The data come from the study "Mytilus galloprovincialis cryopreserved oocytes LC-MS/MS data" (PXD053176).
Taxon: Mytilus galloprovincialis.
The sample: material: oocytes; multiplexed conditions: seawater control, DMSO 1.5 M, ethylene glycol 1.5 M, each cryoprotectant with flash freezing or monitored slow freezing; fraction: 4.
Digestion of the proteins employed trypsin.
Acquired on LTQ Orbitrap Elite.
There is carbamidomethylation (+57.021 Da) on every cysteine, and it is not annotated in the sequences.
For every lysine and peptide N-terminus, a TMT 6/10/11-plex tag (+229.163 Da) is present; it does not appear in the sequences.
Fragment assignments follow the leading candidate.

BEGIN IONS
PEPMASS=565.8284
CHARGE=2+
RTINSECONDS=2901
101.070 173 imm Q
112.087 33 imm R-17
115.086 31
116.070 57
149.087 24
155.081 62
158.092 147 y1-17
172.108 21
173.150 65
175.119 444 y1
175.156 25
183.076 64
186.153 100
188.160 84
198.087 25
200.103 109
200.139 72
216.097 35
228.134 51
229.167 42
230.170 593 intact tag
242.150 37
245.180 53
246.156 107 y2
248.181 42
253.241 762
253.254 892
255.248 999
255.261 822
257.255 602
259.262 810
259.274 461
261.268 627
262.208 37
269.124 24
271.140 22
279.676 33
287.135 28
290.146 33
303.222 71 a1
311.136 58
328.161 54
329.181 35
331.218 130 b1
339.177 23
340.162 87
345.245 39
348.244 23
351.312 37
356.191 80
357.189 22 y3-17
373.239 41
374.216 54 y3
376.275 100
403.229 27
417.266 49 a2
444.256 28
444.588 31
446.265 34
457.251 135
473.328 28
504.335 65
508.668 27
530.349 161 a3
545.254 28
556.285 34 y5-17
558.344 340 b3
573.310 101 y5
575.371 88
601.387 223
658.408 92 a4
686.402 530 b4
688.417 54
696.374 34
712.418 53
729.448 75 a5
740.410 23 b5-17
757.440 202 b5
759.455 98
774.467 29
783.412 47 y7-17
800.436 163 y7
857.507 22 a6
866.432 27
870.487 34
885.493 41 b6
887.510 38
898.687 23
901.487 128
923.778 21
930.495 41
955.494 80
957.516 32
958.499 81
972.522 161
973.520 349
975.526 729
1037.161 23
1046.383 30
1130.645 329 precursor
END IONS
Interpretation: TNLQAQAR (prob. 99%)
PTMs: only the fixed ones
Calculated mass: 1129.6407 Da
Mass error: +1.4 ppm
Share of listed intensity explained: 27%
Protein: Glutathione S-transferase (MGAL_10B053610, A0A8B6ELX0)
Protein positions: 88-95
Protein's organism: Mytilus galloprovincialis
Observed mass: 1129.642 Da